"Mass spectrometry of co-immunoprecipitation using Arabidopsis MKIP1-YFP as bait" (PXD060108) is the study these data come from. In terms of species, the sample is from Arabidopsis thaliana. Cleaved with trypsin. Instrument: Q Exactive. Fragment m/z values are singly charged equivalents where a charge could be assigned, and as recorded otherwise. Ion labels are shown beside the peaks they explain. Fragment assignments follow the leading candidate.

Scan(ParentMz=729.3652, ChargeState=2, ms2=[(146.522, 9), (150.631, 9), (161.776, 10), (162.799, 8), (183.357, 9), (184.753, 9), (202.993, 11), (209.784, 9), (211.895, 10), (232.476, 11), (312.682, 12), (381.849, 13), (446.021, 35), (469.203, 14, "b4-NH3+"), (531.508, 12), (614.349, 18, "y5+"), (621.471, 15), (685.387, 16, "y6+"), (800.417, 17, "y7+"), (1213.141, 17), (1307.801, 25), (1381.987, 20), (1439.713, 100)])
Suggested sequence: QTQQTADAPEIQK
ID confidence: 90%
Mods: none
Elemental formula: C60H100N18O24
Explained intensity: 16%
Cleavages seen: 3 of 12
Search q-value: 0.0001
Precursor neutral mass: 1456.716 Da
Order taken from the database: Q1-A6, P9-K13